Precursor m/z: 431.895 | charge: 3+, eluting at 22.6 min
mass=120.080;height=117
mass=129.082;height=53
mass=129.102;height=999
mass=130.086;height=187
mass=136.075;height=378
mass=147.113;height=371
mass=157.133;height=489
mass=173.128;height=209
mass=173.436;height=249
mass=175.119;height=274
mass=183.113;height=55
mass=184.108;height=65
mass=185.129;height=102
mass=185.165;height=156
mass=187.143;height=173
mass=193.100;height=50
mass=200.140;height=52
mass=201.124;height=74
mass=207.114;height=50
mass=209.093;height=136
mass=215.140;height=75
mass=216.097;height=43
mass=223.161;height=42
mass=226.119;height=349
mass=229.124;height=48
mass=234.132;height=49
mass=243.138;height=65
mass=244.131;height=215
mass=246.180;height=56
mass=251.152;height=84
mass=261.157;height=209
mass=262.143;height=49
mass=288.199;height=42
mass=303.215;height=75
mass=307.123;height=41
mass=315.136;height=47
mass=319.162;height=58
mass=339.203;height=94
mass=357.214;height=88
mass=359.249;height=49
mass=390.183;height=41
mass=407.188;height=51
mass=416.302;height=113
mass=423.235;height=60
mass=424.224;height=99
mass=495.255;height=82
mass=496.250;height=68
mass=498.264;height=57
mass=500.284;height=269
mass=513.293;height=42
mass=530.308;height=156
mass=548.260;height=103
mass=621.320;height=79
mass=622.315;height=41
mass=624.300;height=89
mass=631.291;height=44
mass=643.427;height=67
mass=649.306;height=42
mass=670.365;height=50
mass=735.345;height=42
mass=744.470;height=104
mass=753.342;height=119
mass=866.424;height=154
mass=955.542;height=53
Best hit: ALDKLEEAYNK
Confidence: 99%
Runners-up: none in contention
PTMs: none
Theoretical neutral mass: 1292.6612 Da
Matched intensity: 45%
Organism: Fusobacterium nucleatum
Measured neutral mass: 1292.663 Da
Residues the ladder does not order: A1-L2, D3-K4
Annotated peaks: y1 (147.113), y2 (261.157), y3 (424.224), y4 (495.255), y5 (624.300), y6 (753.342), y7 (866.424), b2 (185.129), y1-H2O (129.102), y1-NH3 (130.086), y2-NH3 (244.131), y3-NH3 (407.188), a2 (157.133), int(LDK) (357.214), imm Y (136.075)

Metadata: The sample analysed here came from Fusobacterium nucleatum subsp. nucleatum ATCC 23726. Experimental condition: strain: ATCC 23726. Proteolysis: trypsin. The fragmentation method was HCD, and the measurements were made on Orbitrap Fusion.